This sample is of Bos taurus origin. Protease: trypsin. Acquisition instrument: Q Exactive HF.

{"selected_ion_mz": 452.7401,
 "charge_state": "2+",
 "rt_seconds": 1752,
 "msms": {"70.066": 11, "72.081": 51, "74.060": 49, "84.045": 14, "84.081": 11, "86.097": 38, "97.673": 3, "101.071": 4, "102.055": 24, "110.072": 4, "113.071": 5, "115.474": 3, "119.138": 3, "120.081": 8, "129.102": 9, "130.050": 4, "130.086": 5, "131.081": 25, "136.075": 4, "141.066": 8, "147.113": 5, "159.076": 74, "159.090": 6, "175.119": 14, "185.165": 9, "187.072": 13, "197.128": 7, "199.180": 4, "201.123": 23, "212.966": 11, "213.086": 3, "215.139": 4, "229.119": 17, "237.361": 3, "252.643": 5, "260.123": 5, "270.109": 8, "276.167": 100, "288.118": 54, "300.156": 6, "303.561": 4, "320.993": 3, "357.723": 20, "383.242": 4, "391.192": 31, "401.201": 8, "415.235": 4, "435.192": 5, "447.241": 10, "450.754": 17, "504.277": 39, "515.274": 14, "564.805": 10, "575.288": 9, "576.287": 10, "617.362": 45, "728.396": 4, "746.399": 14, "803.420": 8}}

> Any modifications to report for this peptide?
Nope.

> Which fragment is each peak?
y1 +R = 175.12; y2 +T = 276.17; y3 +D = 391.19; y4 +I = 504.28; y4 2+ = 252.64; y5 +L = 617.36; y6 +E = 746.40; y7 +G = 803.42; b2 +TG = 159.08; b3 +E = 288.12; b4 +L = 401.20; y6-H2O = 728.40; b2-H2O = 141.07; b3-H2O = 270.11; a1 = 74.06; a2 = 131.08; a3 = 260.12; int. GE = 187.07; int. ID-CO = 201.12; int. ID = 229.12; int. GEL = 300.16; immonium E-H2O = 84.05; immonium L/I = 86.10; immonium E = 102.06

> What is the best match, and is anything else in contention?
TGELIDTR - 99%

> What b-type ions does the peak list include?
b2, b3 and b4.

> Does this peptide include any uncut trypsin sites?
No site was missed.